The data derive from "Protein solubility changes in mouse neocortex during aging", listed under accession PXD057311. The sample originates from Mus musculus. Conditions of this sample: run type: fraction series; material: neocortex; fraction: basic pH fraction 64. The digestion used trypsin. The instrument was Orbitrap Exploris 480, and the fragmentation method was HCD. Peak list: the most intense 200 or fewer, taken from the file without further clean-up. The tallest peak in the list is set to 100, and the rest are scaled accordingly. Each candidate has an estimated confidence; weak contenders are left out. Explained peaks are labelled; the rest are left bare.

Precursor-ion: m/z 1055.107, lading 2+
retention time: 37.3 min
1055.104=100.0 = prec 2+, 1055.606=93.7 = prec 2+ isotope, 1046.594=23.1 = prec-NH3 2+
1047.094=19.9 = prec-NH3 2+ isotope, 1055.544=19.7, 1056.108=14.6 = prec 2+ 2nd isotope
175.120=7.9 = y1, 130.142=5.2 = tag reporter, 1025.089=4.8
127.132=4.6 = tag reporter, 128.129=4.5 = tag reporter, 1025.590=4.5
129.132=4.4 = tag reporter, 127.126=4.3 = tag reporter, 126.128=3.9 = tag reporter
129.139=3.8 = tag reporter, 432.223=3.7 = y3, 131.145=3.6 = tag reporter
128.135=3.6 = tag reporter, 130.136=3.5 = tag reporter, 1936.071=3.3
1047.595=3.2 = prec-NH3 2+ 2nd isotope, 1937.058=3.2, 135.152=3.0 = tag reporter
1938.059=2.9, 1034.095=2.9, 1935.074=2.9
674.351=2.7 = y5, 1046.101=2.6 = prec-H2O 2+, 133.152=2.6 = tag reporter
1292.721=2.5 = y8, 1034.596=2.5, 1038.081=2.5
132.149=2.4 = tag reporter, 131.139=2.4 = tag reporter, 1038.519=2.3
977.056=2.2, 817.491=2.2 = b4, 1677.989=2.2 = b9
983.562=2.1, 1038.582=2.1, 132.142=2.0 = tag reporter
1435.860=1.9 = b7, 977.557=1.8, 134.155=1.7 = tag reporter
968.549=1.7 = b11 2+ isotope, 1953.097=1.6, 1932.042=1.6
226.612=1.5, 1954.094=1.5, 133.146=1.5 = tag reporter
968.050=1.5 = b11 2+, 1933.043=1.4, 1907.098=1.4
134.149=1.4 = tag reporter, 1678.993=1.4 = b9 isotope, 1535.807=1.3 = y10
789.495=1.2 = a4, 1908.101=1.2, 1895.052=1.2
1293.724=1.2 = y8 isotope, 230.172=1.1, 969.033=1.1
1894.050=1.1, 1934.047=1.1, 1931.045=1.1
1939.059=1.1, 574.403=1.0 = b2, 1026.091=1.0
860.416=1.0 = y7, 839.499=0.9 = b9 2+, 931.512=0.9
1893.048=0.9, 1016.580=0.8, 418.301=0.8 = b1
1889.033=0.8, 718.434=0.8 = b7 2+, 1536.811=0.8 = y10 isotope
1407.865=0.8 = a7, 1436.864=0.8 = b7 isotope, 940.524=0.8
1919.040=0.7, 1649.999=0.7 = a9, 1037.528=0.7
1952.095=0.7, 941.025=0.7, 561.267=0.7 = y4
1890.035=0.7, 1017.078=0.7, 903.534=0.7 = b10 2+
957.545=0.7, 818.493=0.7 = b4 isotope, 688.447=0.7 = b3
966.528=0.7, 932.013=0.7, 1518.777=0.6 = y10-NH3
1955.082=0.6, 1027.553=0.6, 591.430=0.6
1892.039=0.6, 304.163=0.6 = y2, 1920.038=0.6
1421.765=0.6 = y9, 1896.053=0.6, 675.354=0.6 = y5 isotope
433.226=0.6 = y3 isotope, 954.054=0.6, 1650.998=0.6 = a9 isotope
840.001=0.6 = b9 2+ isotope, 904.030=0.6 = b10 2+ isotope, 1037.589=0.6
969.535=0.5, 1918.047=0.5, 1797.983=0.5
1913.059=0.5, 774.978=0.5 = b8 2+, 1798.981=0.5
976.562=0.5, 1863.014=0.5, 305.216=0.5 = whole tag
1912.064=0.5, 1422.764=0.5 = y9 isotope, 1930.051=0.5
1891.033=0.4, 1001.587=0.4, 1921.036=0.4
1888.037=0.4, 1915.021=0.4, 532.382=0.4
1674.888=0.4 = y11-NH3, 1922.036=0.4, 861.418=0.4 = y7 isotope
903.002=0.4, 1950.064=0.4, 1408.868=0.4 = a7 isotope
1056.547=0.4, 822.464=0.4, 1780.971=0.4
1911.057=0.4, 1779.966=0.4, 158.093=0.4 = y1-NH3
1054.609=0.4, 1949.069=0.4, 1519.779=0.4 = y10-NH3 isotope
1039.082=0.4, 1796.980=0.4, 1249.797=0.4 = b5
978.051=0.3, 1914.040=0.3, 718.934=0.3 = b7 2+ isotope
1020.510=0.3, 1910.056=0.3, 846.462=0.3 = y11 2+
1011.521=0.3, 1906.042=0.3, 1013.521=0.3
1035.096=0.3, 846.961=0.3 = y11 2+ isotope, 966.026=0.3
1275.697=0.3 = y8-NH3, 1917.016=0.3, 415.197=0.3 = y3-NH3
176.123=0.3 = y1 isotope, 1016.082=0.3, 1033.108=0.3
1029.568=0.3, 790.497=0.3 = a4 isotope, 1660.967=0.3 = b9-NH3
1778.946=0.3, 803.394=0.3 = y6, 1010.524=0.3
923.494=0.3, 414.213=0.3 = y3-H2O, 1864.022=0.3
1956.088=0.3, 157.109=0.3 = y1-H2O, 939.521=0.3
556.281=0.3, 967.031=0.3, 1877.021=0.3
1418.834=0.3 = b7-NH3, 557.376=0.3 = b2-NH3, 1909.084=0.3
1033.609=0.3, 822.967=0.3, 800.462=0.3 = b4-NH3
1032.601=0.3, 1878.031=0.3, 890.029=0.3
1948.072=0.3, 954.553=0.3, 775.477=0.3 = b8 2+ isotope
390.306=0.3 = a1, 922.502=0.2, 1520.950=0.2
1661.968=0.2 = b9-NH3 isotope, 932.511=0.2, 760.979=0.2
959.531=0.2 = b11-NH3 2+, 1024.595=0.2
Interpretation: [TMTpro]-IRNEK[TMTpro]GEIEQER
Conf.: secure
Modifications: a TMTpro tag on the N-terminus and a TMTpro tag on K5 | Formula: C77[13C]14H155N23[15N]4O29 | Cleavages seen: 11 of 11 | Residues the ladder does not order: none